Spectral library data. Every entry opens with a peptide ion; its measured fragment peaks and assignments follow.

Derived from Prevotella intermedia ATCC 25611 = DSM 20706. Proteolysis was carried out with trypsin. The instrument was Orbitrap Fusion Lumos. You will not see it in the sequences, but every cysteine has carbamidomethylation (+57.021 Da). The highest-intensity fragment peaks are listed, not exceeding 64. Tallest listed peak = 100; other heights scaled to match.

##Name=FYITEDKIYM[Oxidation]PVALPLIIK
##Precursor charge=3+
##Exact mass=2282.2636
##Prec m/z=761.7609
#ProductMz|Abund|assignment
110.0709|19|
120.0804|72|Imm-F
129.1019|70|y1-H2O
130.0859|12|y1-NH3
136.0753|86|Imm-Y
147.1125|20|y1
169.1333|15|int PV-CO
171.1126|5|int VA
175.1185|15|
178.2430|16|
183.1126|6|
183.1488|10|int LP-CO
185.0918|7|
197.1283|13|int PV
199.0709|5|
201.1232|8|
211.1439|15|int LP
215.1389|16|int IT
226.1187|8|
235.1068|8|
242.1856|6|y2-H2O
244.1290|9|int DK
244.1649|9|
245.0765|6|int ED
249.1597|9|
259.1471|11|
260.1970|14|y2
268.1646|6|int PVA
283.1441|100|a2
311.1393|41|b2
324.2281|10|int LPL
351.2036|5|
355.1621|5|
357.2133|6|int DKI
395.2656|6|int ALPL
476.2161|6|
564.2928|5|
569.2928|5|
583.4175|30|y5
587.3066|15|
591.3868|7|int PVALPL
633.3421|5|
641.8391|8|
696.5011|7|y6
700.3901|7|
732.3623|7|
753.8986|13|
767.5408|19|y7
820.4186|8|
821.4365|7|
833.4059|13|
897.4003|7|
930.5325|14|y16 2+
946.4886|8|
963.6611|38|y9
988.0799|8|
1010.4979|7|
1011.4831|7|
1020.9537|6|
1043.5436|7|
1123.5492|7|
1209.7585|13|y11-CH4SO
1273.7653|15|y11
1278.6554|6|
END
How sure: high, 99%

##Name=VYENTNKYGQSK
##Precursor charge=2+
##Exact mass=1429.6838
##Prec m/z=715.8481
#ProductMz|Abund|assignment
129.1019|19|y1-H2O
130.0859|6|y1-NH3
136.0753|61|Imm-Y
147.1125|10|y1
198.0872|3|int NT-H2O
216.0976|5|int NT
216.1341|3|y2-H2O
226.0819|3|int EN-H2O
226.1183|3|
234.1446|24|y2
235.1439|100|a2
243.1449|3|int NK
244.0926|4|int EN
263.1388|43|b2
265.1179|10|int YE-CO
274.1869|10|
293.1132|14|int YE
343.1597|3|
344.1927|5|y3-H2O
362.2026|4|y3
373.2091|4|
392.1817|8|b3
407.1546|4|int YEN
419.2248|24|y4
454.7291|3|y8-NH3 2+
463.2394|4|y8 2+
511.7501|4|y9-NH3 2+
520.2616|12|y9 2+
564.2772|3|y5-H2O
567.2656|4|
575.7776|12|y10-H2O 2+
582.2878|40|y5
584.7829|20|y10 2+
633.2935|3|
635.2931|7|
639.7928|3|
648.8032|5|
657.3118|4|y11-H2O 2+
657.8058|11|y11-NH3 2+
666.3144|44|y11 2+
706.3327|5|
706.8399|9|prec-H2O 2+
707.3358|14|prec-NH3 2+
710.3820|16|y6
732.3312|4|
733.3207|3|
750.3430|4|
807.3854|3|
824.4240|24|y7
907.4641|3|y8-H2O
908.4424|3|y8-NH3
925.4716|23|y8
996.3953|4|
1012.4709|4|b8
1021.5016|4|y9-H2O
1022.4866|13|y9-NH3
1039.5146|30|y9
1133.5195|5|
1150.5468|13|y10-H2O
1151.5352|18|y10-NH3
1158.4478|3|
1168.5565|43|y10
1180.5255|3|b10-NH3
1331.6140|6|y11
END
How sure: high, 99%

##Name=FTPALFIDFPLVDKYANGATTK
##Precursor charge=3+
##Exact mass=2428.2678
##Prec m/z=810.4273
#ProductMz|Abund|assignment
108.2845|7|
110.0709|16|
118.3242|7|
120.0805|56|Imm-F
121.1086|7|
124.2853|8|
129.1020|46|y1-H2O
136.0754|39|Imm-Y
137.0115|8|
141.1021|35|
143.0280|8|
146.5553|9|
147.1127|13|y1
153.3350|8|
156.7730|8|
169.0970|100|
175.1189|29|
176.1067|36|
178.2334|9|
183.1490|17|
186.1238|9|
189.9456|9|
197.1284|13|
201.1236|22|
205.8126|9|
211.1440|16|
214.1194|9|
215.1392|15|
221.1283|40|a2
227.1026|13|
228.1347|17|
233.1652|15|
248.1606|14|y2
249.1236|16|b2
261.1593|16|
276.1073|10|
282.1815|52|int PAL
349.2082|17|y3
376.1866|22|int FID
401.2548|12|
425.2393|18|int PLVD
429.2507|22|int PALF
499.2999|12|
534.7704|10|y10 2+
588.1442|10|
689.3741|29|y13 2+
697.8166|13|
753.4153|11|
763.4100|20|
820.9228|17|
825.4103|29|y8
843.2387|11|
876.9640|21|y16 2+
909.4849|67|
928.5336|18|
950.4926|13|y17 2+
950.9954|19|y17 2+ 13C
951.4969|26|y17 2+ 13C2
1068.5361|23|y10
1167.6018|17|y11
1179.2621|15|
1310.0800|13|
1377.7380|48|y13
1639.8398|16|y15
END
How sure: high, 99%

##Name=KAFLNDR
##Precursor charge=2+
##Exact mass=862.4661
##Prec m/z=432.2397
#ProductMz|Abund|assignment
77.0439|5|
79.1198|7|
84.0186|6|
84.0781|8|
84.0803|100|Imm-K-NH3
86.0959|18|Imm-L/I
101.0705|14|
101.1071|7|a1
120.0804|16|Imm-F
129.1018|100|
136.0755|8|
139.4785|5|
141.3806|7|
147.1125|11|
150.2105|7|
155.1173|14|
157.8289|7|
158.0926|7|y1-NH3
167.3125|6|
175.1186|50|y1
183.1121|11|b2-NH3
191.1174|8|
200.1395|9|b2
261.1582|8|int FL
320.3131|6|
387.1617|11|y3-NH3
390.8499|6|
404.1887|12|y3
443.3870|8|
452.4648|6|
462.8235|6|
479.5183|7|
517.2733|13|y4
664.3411|69|y5
735.3780|90|y6
799.4307|6|
815.0258|7|
END
How sure: high, 99%

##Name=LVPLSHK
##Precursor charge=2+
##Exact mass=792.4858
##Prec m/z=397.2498
#ProductMz|Abund|assignment
72.0804|22|Imm-V
84.0804|23|Imm-K-NH3
86.0960|72|Imm-L/I
89.0706|5|
102.0546|6|
110.0709|34|Imm-H
112.0867|3|
120.0805|12|
129.1019|36|y1-H2O
130.0859|10|y1-NH3
136.0754|5|
141.1020|2|
147.1125|11|y1
156.0766|5|
158.0919|3|
175.1187|12|
179.0928|4|
183.0763|3|
183.1128|2|
183.1490|13|int PL-CO
185.1647|100|a2
190.0968|2|
197.1031|8|int SH-CO
200.1398|2|
204.1334|4|
208.0712|3|
211.1440|8|int PL
213.1596|15|b2
225.0982|18|int SH
237.1602|2|
243.1090|8|
254.1612|4|
266.1613|12|y2-H2O
269.1242|3|
277.1530|2|
282.1687|16|y5-H2O 2+
284.1719|23|y2
291.1741|43|y5 2+
320.1720|3|int LSH-H2O
326.1459|6|
338.1824|7|int LSH
348.1667|3|
353.1937|9|y3-H2O
354.1542|3|
356.1933|3|
360.2345|2|
366.1769|7|
369.1888|2|
371.2039|28|y3
372.1655|3|
380.1562|2|
386.2403|2|
407.2402|10|
417.2244|4|
435.2357|10|int PLSH
452.2624|2|
453.2463|14|
466.2781|9|y4-H2O
484.2886|23|y4
563.3308|10|y5-H2O
565.3131|3|
581.3415|53|y5
581.3901|3|
680.3378|3|
END
How sure: fairly high, 95%

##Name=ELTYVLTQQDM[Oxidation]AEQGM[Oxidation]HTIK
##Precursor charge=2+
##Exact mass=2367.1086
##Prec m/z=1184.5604
#ProductMz|Abund|assignment
110.0710|19|Imm-H
136.0755|44|Imm-Y
169.1335|12|
175.1188|12|
209.1396|32|
215.1390|38|a2
225.1234|18|b2-H2O
235.1444|15|int YV-CO
237.1230|18|int TY-CO
237.1350|22|
243.1342|32|b2
263.1391|22|int YV
265.1185|50|int TY
308.1605|25|
326.1715|100|b3-H2O
344.1821|68|b3
360.1933|13|
361.2442|12|y3
364.1875|33|int TYV
461.2401|25|
471.2241|22|
477.2722|19|int LTYV
479.2510|22|a4
489.2349|93|b4-H2O
493.2303|19|
498.3042|34|y4
507.2456|32|b4
560.3066|43|
561.3000|13|
578.3192|24|a5
588.3033|40|b5-H2O
606.3141|38|b5
638.3637|22|y6-CH4SO
702.3620|31|y6
766.4216|20|y7-CH4SO
774.4113|17|
813.3911|15|y7-NH3
830.4230|17|y7
895.4614|15|y8-CH4SO
959.4618|19|y8
966.5040|14|y9-CH4SO
1030.4995|13|y9
1049.5387|23|
1113.5365|29|y10-CH4SO
1164.5658|20|
1228.5642|31|y11-CH4SO
1274.5487|23|y11-H2O
1275.5767|17|
1292.5804|17|
1339.5979|24|
1356.6223|19|y12-CH4SO
1403.6426|21|
1420.6567|17|
1467.6562|26|
1484.6782|22|y13-CH4SO
1521.7284|38|
1548.6906|13|y13
1568.7228|13|
1585.7288|44|y14-CH4SO
1634.8141|29|
1649.7269|20|y14
1681.7947|15|
1698.8097|38|y15-CH4SO
1762.8186|13|y15
END
How sure: high, 99%